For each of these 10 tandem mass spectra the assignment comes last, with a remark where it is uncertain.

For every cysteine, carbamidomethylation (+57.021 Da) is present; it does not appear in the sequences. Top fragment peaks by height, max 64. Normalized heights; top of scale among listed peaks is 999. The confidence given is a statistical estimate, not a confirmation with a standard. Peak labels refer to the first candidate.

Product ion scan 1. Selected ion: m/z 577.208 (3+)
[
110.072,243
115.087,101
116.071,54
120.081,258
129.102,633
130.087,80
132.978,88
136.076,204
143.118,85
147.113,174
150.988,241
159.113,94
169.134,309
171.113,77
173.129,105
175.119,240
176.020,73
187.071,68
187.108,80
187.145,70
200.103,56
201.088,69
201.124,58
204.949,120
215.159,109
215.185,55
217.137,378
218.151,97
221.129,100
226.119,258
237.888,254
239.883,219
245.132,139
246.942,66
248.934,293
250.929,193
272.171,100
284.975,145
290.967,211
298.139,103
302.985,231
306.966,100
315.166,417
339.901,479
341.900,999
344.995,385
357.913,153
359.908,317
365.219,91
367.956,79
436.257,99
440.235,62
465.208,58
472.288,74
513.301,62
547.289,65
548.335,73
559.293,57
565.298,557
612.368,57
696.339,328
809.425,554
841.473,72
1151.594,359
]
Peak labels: -
Peptide candidates: not identified

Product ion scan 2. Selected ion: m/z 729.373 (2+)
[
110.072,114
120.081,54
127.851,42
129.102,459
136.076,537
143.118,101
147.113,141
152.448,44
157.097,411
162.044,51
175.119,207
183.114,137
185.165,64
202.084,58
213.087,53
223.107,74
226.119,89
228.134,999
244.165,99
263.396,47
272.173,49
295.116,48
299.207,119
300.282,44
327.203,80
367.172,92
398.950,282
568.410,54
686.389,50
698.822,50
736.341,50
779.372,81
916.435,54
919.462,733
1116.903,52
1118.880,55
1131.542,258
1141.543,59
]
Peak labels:
a2	129.102
imm. Y	136.076
b2	157.097
y1	175.119
int PD	213.087
b3	228.134
a4	299.207
b4	327.203
y8	919.462
y10	1131.542
Peptide candidates:
1) GVAVPDPSSPYNVR 0.75
2) none of these 0.25

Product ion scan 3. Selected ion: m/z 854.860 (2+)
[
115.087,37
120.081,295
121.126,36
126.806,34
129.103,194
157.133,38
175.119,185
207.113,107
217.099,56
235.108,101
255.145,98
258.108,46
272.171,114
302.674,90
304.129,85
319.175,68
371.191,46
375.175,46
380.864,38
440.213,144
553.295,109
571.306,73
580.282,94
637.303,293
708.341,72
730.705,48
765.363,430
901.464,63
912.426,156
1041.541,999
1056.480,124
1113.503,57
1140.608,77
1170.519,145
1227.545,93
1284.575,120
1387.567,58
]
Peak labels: -
Peptide candidates: unknown

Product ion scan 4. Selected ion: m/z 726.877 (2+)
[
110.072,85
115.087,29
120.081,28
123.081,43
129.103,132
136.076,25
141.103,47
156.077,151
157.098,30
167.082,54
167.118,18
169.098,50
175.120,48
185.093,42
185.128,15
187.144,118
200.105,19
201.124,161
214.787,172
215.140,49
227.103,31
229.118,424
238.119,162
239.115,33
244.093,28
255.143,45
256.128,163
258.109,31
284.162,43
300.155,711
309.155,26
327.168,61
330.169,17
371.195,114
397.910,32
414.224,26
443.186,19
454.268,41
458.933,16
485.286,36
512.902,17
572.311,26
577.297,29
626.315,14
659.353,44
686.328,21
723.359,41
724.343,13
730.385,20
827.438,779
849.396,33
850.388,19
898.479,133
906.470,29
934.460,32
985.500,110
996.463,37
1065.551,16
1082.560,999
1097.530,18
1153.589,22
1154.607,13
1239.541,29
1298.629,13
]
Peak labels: -
Peptide candidates: unknown

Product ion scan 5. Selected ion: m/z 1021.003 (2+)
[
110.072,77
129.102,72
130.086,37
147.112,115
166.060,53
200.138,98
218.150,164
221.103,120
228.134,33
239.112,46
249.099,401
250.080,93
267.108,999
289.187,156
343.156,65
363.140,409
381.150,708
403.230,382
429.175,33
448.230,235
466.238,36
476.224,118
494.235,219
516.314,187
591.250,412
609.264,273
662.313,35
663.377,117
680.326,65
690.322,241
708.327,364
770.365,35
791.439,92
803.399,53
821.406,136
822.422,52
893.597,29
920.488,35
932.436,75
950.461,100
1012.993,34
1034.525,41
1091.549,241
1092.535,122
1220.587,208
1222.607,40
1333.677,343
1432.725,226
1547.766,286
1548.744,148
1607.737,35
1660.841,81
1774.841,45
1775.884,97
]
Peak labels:
imm. H	110.072
y1-18	129.102
y1-17	130.086
y1	147.112
a2	239.112
b2-18	249.099
b2	267.108
b3-18	363.140
b3	381.150
b6-18	690.322
b6	708.327
b7-18	803.399
b7	821.406
b8	920.488
Peptide candidates:
1) HENVVELVGYCHEAQKK as its M+1 isotope 0.85
2) none of these 0.15
Modified residues: only the fixed ones; Monoisotopic mass: 2038.9895 Da; Residues the ladder does not order: H1-E2, V4-E6, G9-K16

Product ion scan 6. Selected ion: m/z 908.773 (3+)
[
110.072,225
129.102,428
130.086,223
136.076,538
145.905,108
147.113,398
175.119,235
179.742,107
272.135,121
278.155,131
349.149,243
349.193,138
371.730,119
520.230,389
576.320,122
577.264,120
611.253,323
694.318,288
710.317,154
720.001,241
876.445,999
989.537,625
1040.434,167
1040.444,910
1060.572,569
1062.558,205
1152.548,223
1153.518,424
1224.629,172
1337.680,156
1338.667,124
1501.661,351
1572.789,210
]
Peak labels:
imm. H	110.072
y1-18	129.102
y1-17	130.086
imm. Y	136.076
y1	147.113
b2	272.135
y2	278.155
int YAN	349.149
y3	349.193
b9(2+)	520.230
y5	576.320
b5	611.253
b6	710.317
y8	876.445
y9	989.537
y10	1060.572
b10	1152.548
y12	1337.680
Peptide candidates:
1) RDHSDVSNQLYANYAIGKDVQAMK as its M+1 isotope 0.90
Modified residues: none; Monoisotopic mass: 2722.3133 Da; Residues the ladder does not order: R1-D2, H3-D5, S7-Q9, Y11-A12, N13-Y14, G17-D19, V20-Q21

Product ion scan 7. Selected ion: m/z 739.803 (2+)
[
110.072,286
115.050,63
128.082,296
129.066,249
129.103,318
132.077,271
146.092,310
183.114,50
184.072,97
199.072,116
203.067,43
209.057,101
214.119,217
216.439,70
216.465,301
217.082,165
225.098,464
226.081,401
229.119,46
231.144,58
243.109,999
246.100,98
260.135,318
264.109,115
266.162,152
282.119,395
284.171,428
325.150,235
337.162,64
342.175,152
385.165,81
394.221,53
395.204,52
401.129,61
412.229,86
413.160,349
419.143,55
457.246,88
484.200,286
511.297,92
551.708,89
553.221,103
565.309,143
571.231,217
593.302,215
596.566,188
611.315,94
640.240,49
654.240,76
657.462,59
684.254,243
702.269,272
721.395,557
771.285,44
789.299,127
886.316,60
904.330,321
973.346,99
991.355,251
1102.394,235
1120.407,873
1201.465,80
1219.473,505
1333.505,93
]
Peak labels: -
Peptide candidates: no confident match

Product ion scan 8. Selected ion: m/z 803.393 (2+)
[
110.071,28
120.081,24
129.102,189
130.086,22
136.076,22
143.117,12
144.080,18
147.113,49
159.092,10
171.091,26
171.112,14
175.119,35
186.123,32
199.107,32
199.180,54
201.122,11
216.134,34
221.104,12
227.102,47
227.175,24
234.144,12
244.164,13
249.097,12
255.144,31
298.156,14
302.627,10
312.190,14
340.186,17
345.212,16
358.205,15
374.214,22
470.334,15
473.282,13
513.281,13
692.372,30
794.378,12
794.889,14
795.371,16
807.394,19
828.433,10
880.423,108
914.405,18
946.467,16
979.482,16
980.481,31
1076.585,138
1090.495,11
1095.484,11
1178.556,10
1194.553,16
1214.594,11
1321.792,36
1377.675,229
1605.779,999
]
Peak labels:
imm. F	120.081
y1	175.119
a2	201.122
y2-17	255.144
y6	692.372
p-17(2+)	794.889
y7	807.394
y8-17	946.467
y9	1076.585
y12	1377.675
p	1605.779
Peptide candidates:
1) IDGEDLRDFVSSPR 0.70
2) none of these 0.30

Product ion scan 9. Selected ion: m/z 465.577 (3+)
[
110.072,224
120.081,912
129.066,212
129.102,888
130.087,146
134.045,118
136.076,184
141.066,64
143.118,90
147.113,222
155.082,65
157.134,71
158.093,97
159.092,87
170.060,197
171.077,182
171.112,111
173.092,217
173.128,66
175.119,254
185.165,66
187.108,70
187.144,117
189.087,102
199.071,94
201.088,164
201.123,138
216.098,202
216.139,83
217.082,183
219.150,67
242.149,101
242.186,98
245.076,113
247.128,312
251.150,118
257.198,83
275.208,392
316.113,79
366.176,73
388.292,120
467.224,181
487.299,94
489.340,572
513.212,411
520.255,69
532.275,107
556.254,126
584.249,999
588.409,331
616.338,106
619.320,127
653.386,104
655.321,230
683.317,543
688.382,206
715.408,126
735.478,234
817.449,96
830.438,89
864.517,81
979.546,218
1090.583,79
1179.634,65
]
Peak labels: -
Peptide candidates: no peptide assigned

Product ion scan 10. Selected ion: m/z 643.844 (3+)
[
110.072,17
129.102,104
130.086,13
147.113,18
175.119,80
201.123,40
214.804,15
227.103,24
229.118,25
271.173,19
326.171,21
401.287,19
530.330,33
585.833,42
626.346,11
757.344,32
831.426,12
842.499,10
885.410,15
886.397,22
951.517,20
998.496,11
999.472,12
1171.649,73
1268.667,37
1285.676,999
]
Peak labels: -
Peptide candidates: no peptide assigned

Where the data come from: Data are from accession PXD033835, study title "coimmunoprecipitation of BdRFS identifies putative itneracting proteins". Sample origin: Brachypodium distachyon. The peptides come from proteins digested with trypsin. Tandem mass spectra were obtained on Q Exactive HF. Multiply charged fragments may be listed at their singly charged m/z, since the data were charge-deconvoluted.